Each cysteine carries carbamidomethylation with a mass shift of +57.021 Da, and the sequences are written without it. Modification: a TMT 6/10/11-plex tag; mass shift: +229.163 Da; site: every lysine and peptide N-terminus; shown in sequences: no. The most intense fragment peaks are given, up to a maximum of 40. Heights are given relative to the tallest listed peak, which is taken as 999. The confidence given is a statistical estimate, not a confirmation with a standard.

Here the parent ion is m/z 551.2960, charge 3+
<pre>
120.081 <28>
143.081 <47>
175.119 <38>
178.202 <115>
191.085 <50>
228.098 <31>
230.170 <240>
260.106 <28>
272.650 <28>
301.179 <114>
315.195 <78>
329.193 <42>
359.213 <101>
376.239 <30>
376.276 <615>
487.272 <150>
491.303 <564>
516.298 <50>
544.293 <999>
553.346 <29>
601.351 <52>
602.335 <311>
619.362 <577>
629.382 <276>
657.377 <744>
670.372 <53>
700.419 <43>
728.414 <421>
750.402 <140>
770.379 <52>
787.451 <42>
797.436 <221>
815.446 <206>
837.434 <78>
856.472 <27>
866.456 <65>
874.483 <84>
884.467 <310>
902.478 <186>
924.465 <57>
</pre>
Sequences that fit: {"EQGIASSMQDK": "high"}
Mods: only the fixed ones
Chemical formula: C63[13C]8H120N16[15N]2O24S
Monoisotopic mass: 1650.8653 Da
Backbone bonds with an ion: 10 of 10
Taxon: Mus musculus
Peak labels: b3 (544.293) | b4 (657.377) | y1 (376.276) | y3 (619.362) | y2 (491.303) | b5 (728.414) | y3-NH3 (602.335) | b7-H2O (884.467) | a4 (629.382) | intact tag (230.170) | b6-H2O (797.436) | b6 (815.446) | b7 (902.478) | b2 (487.272) | y4 (750.402) | y3-H2O^2+ (301.179) | b1 (359.213) | a7 (874.483) | y5 (837.434) | y6 (924.465) | y3-H2O (601.351) | a3 (516.298) | a5 (700.419) | a6 (787.451) | MQ internal (260.106)

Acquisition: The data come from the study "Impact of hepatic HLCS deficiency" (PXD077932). Organism of origin: Mus musculus. Experimental condition: run type: fraction series; material: liver; genotype: Hlcs floxed; time: 24 h fasted; tmt mix: eGFP-injected control and iCre-injected Hlcs liver knockout; fraction: 16. The protein sample was treated with trypsin for digestion. Peptides were fragmented with HCD and the spectra were recorded on Orbitrap Fusion Lumos.